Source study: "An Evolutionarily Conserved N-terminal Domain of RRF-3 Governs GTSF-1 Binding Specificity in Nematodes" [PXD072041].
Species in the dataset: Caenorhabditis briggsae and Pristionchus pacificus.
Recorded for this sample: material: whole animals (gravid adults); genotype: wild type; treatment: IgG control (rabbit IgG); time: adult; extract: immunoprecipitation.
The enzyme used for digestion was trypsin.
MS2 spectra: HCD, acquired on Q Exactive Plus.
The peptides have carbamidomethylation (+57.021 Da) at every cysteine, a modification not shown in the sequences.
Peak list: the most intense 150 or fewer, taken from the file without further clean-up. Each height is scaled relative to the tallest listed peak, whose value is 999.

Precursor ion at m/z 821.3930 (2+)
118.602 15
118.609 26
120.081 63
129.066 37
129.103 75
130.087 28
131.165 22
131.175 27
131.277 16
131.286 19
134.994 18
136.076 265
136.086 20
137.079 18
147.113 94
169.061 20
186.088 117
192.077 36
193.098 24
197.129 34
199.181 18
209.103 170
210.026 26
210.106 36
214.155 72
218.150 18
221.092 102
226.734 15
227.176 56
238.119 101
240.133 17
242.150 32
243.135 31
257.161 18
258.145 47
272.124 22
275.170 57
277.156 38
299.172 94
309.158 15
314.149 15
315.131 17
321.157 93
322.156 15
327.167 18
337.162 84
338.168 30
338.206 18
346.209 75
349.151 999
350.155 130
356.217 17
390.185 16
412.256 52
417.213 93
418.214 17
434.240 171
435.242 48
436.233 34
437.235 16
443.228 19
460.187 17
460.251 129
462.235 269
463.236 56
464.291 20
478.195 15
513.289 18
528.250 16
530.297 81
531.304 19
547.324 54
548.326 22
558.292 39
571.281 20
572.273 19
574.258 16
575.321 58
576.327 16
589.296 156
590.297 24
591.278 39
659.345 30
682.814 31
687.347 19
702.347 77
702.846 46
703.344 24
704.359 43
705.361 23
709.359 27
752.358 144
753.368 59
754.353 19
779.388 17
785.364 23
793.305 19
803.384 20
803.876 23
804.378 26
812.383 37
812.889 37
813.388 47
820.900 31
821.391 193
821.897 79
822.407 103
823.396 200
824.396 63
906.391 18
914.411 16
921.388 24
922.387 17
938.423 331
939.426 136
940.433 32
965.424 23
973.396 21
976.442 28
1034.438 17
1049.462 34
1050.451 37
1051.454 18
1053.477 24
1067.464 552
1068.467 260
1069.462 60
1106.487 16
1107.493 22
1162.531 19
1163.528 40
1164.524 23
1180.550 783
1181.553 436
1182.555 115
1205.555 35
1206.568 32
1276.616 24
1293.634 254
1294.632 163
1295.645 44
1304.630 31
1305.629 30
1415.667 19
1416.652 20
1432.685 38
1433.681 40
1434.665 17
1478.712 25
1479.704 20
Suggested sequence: YGQILEDAYENAQK
Estimated confidence: near certain
PTMs: none
Elemental formula: C72H108N18O26
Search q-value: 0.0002
Organism: Pristionchus pacificus
Observed mass: 1640.771 Da
Ion assignments: 147.113 = y1, 275.170 = y2, 346.209 = y3, 460.251 = y4, 589.296 = y5, 752.358 = y6, 823.396 = y7, 938.423 = y8, 1067.464 = y9, 1180.550 = y10, 1293.634 = y11, 1478.712 = y13, 221.092 = b2, 349.151 = b3, 462.235 = b4, 575.321 = b5, 704.359 = b6, 129.103 = y1-H2O, 130.087 = y1-NH3, 257.161 = y2-H2O, 258.145 = y2-NH3, 443.228 = y4-NH3, 571.281 = y5-H2O, 572.273 = y5-NH3, 921.388 = y8-NH3, 1049.462 = y9-H2O, 1162.531 = y10-H2O, 1163.528 = y10-NH3, 1276.616 = y11-NH3, 702.347 = y12-H2O^2, 558.292 = b5-NH3, 193.098 = a2, 321.157 = a3, 434.240 = a4, 547.324 = a5, 812.383 = parent-H2O^2, 821.391 = parent^2, 186.088 = internal GQ, 199.181 = internal IL-CO, 214.155 = internal QI-CO, 227.176 = internal IL, 242.150 = internal QI, 243.135 = internal LE, 299.172 = internal GQI, 315.131 = internal ENA, 338.206 = internal ILE-H2O, 356.217 = internal ILE, 412.256 = internal GQIL, 478.195 = internal AYEN, 136.076 = imm Y, 137.079 = imm Y 13C, 350.155 = b3 13C, 435.242 = a4 13C, 463.236 = b4 13C, 548.326 = a5 13C, 576.327 = b5 13C, 590.297 = y5 13C, 702.846 = y12-H2O^2 13C, 703.344 = y12-H2O^2 13C2, 705.361 = b6 13C, 753.368 = y6 13C, 812.889 = parent-H2O^2 13C, 813.388 = parent-H2O^2 13C2, 821.897 = parent^2 13C, 824.396 = y7 13C, 922.387 = y8-NH3 13C, 939.426 = y8 13C, 940.433 = y8 13C2, 1068.467 = y9 13C, 1069.462 = y9 13C2, 1164.524 = y10-NH3 13C, 1181.553 = y10 13C, 1182.555 = y10 13C2, 1294.632 = y11 13C, 1295.645 = y11 13C2, 1479.704 = y13 13C